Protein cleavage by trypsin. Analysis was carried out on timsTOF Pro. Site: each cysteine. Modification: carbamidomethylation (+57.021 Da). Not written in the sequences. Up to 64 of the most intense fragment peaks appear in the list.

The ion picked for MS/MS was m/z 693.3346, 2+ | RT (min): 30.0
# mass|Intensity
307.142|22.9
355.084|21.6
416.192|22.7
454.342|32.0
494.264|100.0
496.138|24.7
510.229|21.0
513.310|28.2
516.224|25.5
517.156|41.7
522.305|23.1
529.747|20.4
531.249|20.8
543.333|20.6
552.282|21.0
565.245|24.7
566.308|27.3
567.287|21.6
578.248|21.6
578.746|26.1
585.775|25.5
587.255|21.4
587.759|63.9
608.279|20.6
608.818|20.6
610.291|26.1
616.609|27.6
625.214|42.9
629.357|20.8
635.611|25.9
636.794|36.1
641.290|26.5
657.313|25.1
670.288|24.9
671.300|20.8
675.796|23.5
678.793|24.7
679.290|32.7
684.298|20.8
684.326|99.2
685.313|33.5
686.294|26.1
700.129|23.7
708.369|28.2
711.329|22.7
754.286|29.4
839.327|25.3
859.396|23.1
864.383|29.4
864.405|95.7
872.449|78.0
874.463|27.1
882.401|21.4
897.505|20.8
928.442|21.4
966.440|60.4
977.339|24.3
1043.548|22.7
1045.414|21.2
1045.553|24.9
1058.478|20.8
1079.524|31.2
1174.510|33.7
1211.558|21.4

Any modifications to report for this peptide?
No, nothing to report.

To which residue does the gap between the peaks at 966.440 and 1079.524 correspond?
Peak-to-peak difference 113.084; matches leucine or isoleucine (L/I), residue mass 113.084.

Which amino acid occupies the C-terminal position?
Lysine (K)

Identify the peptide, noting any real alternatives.
IVDGHSVEELCK - high

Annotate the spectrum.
{"parent-H2O(2+)": 684.33, "y7": 864.41, "b9": 966.44, "y11(2+)": 636.79, "b10": 1079.52, "b7": 708.37, "y10-NH3(2+)": 578.75, "y2": 307.14, "y10-H2O(2+)": 578.25, "y10(2+)": 587.26, "y4-H2O": 531.25, "y9": 1058.48, "y9(2+)": 529.75}

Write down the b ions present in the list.
b7, b9 and b10.

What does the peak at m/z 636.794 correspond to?
The ion y11(2+) gives the peak at m/z 636.794; it corresponds to the last 11 residues (VDGHSVEELCK), charge 2+.

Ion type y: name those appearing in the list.
y2, y7, y9, y10 and y11.